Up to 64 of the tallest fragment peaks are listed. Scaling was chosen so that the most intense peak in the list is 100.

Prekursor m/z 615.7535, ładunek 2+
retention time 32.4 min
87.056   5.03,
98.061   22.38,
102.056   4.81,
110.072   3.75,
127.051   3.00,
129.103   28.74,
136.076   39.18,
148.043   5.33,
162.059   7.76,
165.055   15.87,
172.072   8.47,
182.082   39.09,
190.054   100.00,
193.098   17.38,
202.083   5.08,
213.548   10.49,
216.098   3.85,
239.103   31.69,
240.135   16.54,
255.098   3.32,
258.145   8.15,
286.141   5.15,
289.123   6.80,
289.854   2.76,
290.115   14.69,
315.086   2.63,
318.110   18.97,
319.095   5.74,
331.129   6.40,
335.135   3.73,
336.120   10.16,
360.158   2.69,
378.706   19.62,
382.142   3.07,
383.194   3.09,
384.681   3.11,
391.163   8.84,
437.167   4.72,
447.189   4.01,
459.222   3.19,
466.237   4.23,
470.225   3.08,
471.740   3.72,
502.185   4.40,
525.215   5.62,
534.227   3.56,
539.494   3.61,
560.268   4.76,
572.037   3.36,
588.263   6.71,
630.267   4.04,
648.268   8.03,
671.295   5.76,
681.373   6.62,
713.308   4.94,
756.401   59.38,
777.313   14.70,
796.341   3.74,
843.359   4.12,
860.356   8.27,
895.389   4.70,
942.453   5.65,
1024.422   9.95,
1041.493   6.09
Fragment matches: y1 +Y 182.08, y2 +G 239.10, b1 +(ac)-M(ox) 190.05, b2 +E 319.10, b3 +K 447.19, b4 +S 534.23, b5 +N 648.27, b6 +E 777.31, b9(2+) +TNG 525.22, y3-H2O 335.14, y3-NH3 336.12, y4-NH3 437.17, y8-NH3 895.39, y9-NH3 1024.42, b2-CH4SO 255.10, b3-CH4SO 383.19, b4-CH4SO 470.23, b6-CH4SO 713.31, b7-H2O 860.36, a1 162.06, internal NG 172.07, internal SN 202.08, internal TN 216.10, internal EK-H2O 240.14, internal EK 258.15, internal SNE 331.13, internal EKSN 459.22, imm. N 87.06, imm. E 102.06, imm. Y 136.08
Interpretation: (ac)-M(ox)EKSNETNGY (prob. 0.99)
Calculated mass: 1229.4870 Da | Intensity explained: 54% | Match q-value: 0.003 | Species: Homo sapiens | Measured neutral mass: 1229.492 Da | Order not shown by the fragments: T7-N8

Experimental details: Origin (species): Homo sapiens. Recorded for this sample: extract: MHC class I immunoprecipitated peptides. Which protease was used? None; the peptides were measured undigested. MS/MS acquired on orbitrap.